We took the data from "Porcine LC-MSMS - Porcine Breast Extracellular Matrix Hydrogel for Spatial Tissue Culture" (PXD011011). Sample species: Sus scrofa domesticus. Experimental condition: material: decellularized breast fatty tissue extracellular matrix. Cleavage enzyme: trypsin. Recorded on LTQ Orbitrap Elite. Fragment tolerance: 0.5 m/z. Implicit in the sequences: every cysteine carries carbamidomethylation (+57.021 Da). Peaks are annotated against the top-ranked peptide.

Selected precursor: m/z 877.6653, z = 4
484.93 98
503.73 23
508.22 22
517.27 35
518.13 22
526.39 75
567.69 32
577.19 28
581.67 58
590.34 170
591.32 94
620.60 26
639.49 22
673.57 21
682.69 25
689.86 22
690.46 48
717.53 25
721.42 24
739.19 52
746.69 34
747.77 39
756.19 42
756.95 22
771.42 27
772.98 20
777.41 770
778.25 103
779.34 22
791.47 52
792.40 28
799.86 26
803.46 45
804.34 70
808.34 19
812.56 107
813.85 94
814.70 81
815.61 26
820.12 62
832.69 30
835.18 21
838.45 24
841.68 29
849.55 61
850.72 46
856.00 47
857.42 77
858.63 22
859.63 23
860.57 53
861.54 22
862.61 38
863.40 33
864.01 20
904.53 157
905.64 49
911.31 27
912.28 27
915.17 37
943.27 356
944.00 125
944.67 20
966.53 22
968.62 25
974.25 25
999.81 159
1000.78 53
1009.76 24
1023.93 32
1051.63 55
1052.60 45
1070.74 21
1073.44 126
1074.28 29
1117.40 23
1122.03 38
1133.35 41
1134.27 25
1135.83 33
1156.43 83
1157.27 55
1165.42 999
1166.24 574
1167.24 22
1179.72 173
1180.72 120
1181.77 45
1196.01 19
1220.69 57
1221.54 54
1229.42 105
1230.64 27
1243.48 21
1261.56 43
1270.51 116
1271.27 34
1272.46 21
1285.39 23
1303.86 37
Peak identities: 771.42 y6, 943.27 y17++, 1073.44 y19++ +FI, 1165.42 y21++ +PS, 777.41 y21+++, 1229.42 y22++ +Q, 791.47 b6, 904.53 b7 +L, 1051.63 b8 +F, 1179.72 b9 +Q, 812.56 b13++, 590.34 b9++ or y5-H2O, 1156.43 y21-H2O++ or y21-NH3++, 792.40 b6 isotope, 905.64 b7 isotope, 1052.60 b8 isotope, 1180.72 b9 isotope
Hits:
#1 FRCPETLFQPSFIGMESAGIHETTYNSIM(+15.99)K: 25%
#2 FRCPETLFQPSFIGM(+15.99)ESAGIHETTYNSIMK: 10%
The peaks do not settle the modification site.
Observed mass: 3506.632 Da